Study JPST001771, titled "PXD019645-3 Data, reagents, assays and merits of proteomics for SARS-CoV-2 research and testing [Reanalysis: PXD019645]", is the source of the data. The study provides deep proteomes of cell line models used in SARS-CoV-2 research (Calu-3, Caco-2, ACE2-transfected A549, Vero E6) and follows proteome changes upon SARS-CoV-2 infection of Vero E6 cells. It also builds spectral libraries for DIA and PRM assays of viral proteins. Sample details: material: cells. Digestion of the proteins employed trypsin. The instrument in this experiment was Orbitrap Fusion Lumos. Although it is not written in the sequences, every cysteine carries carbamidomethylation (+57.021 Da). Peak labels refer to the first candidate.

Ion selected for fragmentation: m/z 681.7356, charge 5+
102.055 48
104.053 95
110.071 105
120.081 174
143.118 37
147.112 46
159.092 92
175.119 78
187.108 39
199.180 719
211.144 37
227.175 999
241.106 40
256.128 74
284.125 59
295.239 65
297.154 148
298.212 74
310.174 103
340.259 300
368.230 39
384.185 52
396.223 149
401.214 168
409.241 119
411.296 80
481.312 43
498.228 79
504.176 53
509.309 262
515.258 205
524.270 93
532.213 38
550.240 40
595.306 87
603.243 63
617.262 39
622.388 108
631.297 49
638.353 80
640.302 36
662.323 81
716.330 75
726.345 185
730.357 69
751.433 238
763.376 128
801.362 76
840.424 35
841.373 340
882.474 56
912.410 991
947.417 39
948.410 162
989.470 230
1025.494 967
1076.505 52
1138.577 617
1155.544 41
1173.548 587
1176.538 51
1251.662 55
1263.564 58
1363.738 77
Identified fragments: 175.12 is y1 | 401.21 is y3 | 515.26 is y4 | 662.32 is y5 | 763.38 is y6 | 989.47 is y8 | 1076.51 is y9 | 1173.55 is y10 | 211.14 is b2 | 509.31 is b6 | 622.39 is b7 | 751.43 is b8 | 882.47 is b9 | 384.19 is y3-NH3 | 498.23 is y4-NH3 | 1155.54 is y10-H2O | 481.31 is a6 | 297.15 is int. PAGA | 396.22 is int. PAGAV | 550.24 is int. PEHW | 102.06 is immonium E | 104.05 is immonium M | 110.07 is immonium H | 120.08 is immonium F | 159.09 is immonium W
Assignment: IPAGAVLEMAVGALHHDPEHWPSPETFNPER, probability 90%
Error: +0.2 ppm; Cleavages seen: 13 of 30; Measured neutral mass: 3403.642 Da; Residues whose order the peaks leave open: I1-P2, A3-V6, A10-W21, P24-E25, P29-E30